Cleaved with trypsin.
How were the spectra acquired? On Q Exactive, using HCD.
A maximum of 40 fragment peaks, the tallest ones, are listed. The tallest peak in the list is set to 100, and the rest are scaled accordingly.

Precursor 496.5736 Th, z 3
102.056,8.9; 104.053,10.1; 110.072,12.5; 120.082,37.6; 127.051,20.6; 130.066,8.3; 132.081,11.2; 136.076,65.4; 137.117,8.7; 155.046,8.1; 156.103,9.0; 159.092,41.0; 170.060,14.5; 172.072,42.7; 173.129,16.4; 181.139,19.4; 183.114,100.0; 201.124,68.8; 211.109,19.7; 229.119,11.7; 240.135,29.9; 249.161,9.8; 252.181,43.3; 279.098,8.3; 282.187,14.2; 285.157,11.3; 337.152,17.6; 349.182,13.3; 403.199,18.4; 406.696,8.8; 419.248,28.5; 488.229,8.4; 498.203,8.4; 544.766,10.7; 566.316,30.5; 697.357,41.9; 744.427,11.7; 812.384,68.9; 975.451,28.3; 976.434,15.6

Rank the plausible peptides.
EVGNLYDMFHTR(+6)
Confidence: 0.99

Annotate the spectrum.
102.056 [a1], 104.053 [imm(M)], 110.072 [imm(H)], 120.082 [imm(F)], 136.076 [imm(Y)], 172.072 [GN internal], 181.139 [y1], 201.124 [a2], 211.109 [b2-H2O], 229.119 [b2], 279.098 [YD internal], 282.187 [y2], 285.157 [GNL internal], 349.182 [y5^2], 406.696 [y6^2], 419.248 [y3], 488.229 [y7^2], 544.766 [y8^2], 566.316 [y4], 697.357 [y5], 812.384 [y6], 975.451 [y7]

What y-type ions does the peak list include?
y1, y2, y3, y4, y5, y6, y7 and y8.

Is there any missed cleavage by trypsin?
It has none.